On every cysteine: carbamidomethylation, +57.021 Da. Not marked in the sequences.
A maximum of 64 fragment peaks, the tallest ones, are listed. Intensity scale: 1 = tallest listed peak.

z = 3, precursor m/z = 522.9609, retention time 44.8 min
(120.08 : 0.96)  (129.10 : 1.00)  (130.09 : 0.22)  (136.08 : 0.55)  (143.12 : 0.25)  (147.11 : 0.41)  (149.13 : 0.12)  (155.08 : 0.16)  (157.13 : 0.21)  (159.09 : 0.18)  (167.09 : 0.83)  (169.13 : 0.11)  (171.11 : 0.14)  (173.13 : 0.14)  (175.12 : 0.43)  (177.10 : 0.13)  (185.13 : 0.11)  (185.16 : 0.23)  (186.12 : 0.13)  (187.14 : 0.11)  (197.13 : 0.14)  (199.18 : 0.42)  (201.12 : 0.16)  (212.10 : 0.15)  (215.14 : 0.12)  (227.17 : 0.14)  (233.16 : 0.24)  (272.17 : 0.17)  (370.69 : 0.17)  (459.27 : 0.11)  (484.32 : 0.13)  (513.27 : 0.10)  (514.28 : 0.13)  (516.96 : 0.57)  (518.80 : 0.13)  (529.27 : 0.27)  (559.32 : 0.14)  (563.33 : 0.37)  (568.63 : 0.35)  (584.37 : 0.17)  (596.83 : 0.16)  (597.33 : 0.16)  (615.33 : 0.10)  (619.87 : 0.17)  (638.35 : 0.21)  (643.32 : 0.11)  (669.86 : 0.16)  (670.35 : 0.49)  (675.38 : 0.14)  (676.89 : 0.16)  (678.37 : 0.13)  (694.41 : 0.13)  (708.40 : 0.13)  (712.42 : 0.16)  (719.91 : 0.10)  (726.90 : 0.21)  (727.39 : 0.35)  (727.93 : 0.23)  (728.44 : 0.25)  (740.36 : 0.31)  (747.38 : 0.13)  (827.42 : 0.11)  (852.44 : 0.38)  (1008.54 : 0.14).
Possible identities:
1. QAELAQWQKVLPR (confidence 99%)
Modified residues: none | Calculated monoisotopic mass: 1565.8678 Da | Matched intensity: 16% | Backbone bonds with an ion: 7 of 12 | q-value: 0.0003 | Protein: Cytochrome c oxidase assembly factor 3 homolog, mitochondrial (COA3, Q9Y2R0) | Residues: 40-52 | Measured neutral mass: 1565.861 Da
Peak labels:
y(1): 175.12
y(2): 272.17
y(4): 484.32
y(9)²⁺: 563.33
y(10)²⁺: 619.87
y(12)²⁺: 719.91
b(5): 513.27
y(11)-H2O²⁺: 675.38
parent-H2O³⁺: 516.96
Imm-W: 159.09

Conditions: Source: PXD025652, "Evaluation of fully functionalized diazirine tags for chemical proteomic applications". In terms of species, the sample is from Homo sapiens. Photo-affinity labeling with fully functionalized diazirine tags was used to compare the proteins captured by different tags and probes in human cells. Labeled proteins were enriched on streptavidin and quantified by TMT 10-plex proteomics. Proteolytic enzyme: trypsin. The peptide ions were fragmented by HCD; the mass spectrometer was Orbitrap Fusion Lumos.